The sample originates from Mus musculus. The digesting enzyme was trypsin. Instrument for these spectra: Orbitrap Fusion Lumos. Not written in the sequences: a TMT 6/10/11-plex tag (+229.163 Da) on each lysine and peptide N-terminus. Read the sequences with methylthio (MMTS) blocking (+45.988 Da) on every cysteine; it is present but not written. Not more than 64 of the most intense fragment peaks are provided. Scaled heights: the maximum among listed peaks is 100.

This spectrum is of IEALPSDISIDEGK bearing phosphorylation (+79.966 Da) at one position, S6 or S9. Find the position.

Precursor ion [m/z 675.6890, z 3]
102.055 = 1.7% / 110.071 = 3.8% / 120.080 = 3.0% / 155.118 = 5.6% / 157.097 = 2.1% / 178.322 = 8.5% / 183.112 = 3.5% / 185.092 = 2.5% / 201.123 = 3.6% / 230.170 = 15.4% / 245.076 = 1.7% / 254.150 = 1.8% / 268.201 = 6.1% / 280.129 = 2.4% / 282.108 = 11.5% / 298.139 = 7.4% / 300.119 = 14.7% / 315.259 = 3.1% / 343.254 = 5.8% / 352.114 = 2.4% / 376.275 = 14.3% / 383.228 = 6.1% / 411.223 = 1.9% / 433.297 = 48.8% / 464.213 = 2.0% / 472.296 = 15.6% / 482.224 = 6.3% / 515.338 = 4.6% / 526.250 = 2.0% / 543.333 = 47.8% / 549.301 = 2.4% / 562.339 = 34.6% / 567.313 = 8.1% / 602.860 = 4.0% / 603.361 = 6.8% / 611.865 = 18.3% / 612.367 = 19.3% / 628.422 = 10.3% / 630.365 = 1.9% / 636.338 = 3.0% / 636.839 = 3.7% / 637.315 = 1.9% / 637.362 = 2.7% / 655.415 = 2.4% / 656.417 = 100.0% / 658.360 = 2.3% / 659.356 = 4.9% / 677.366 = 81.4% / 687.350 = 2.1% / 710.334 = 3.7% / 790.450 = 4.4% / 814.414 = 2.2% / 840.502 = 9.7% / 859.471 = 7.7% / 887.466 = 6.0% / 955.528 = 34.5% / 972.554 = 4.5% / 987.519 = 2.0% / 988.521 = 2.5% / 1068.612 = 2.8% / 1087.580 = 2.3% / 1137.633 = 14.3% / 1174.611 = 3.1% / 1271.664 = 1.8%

The signal assigned to b6 at 840.502, b7 at 955.528 and b8 at 1068.612 is compatible with S9 and not with S6. The site is S9, that is, IEALPSDIS(ph)IDEGK.

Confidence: secure, 99%
Peak annotations: b4 (656.417); y4 (677.366); y2 (433.297); b3 (543.333); y3 (562.339); b7 (955.528); b2 (472.296); tag ion (230.170); internal PSD (300.119); b9-H3PO4 (1137.633); y1 (376.275); internal PSD-H2O (282.108); a4 (628.422); b6 (840.502); y6-H3PO4 (859.471); b1 (343.254); y4-H2O (659.356); a3 (515.338); y7-H3PO4 (972.554); y5 (790.450); y10-H3PO4^2 M+1 (636.839); y9-H3PO4 (1174.611); a1 (315.259); y10-H3PO4^2 (636.338); b8 (1068.612); internal PS (185.092); y8-H3PO4 (1087.580); internal PS-CO (157.097); internal EALP (411.223); y10-H3PO4 (1271.664); imm E (102.055); internal DE (245.076)